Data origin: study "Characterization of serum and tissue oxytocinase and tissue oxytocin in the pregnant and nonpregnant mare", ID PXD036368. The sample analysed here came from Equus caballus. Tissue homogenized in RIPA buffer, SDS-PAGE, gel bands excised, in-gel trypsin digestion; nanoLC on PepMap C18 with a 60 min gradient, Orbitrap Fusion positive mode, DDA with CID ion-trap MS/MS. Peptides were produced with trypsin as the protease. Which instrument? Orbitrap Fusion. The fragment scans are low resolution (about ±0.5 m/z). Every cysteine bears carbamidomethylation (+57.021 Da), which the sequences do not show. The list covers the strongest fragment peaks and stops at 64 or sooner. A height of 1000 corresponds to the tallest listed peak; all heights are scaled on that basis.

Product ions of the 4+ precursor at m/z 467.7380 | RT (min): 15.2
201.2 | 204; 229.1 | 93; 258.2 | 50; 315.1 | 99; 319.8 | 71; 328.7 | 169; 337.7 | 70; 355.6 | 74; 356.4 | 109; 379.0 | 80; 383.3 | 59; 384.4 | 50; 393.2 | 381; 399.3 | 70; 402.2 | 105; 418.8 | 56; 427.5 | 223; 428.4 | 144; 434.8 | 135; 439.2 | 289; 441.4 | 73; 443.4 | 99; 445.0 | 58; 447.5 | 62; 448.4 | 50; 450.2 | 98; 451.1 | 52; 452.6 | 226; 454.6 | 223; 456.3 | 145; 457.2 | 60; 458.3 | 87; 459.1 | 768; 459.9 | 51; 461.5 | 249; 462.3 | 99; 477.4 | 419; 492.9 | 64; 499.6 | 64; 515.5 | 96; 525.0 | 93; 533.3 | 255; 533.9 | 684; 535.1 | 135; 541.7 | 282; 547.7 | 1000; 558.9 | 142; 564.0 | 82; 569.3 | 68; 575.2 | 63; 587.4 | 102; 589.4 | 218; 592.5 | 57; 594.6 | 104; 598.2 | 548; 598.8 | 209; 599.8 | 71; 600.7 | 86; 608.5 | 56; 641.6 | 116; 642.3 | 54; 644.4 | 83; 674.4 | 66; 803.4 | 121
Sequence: DLKETSEIVHNGNHFK, 99%
Chemical formula: C81H126N24O27 | Monoisotopic mass: 1866.9224 Da | Share of listed intensity explained: 34% | Backbone bonds with an ion: 5 of 15 | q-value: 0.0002
Identified fragments:
y14^3: 547.7
b8^2: 459.1
y10^2: 598.2
y9^2: 533.3
a2: 201.2
b7: 803.4
y11^2: 641.6
b7^2: 402.2
b5: 587.4
b2: 229.1
b6^2: 337.7
b5-H2O: 569.3
b6: 674.4